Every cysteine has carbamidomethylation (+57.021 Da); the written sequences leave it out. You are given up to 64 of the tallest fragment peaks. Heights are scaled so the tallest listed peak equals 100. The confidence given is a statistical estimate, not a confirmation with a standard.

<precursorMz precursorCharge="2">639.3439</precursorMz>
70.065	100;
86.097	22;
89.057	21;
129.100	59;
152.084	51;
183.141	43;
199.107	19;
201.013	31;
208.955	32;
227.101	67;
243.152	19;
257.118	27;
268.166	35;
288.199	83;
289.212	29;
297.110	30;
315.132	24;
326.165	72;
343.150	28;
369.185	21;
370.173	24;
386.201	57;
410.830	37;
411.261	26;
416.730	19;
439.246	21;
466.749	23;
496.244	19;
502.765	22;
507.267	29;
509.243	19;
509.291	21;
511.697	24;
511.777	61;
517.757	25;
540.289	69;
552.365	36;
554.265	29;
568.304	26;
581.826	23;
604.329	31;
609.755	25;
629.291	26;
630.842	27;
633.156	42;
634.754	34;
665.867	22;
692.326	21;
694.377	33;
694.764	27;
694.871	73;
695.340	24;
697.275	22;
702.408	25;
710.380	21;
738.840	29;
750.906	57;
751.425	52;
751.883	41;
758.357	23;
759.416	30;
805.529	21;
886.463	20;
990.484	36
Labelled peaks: {"288.199": "y2", "540.289": "y4", "227.101": "b2", "326.165": "b3", "568.304": "b5", "990.484": "b9", "386.201": "y3-NH3", "199.107": "a2", "630.842": "parent-NH3^2", "70.065": "immonium P", "86.097": "immonium L/I"}
Match: PEVIEAVHDLR - 0.95
Modifications: none
Mass error: -3.4 ppm
Explained intensity: 26%
Backbone bonds with an ion: 5 of 10
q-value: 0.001

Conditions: Sample: Haloferax mediterranei ATCC 33500. Recorded for this sample: strain: R-4 (ATCC 33500); material: membrane fraction (detergent micelles); genotype: wild type; treatment: anaerobic with 50 mM nitrate (denitrifying); time: 6 days anaerobic incubation; medium: 20% salt water with 0.5% yeast extract; extract: Triton X-100 solubilised membrane proteins; method: reversed-phase peptide LC, positive ESI QTOF, Auto MS/MS. The sample was digested using trypsin. Dissociation method: CID.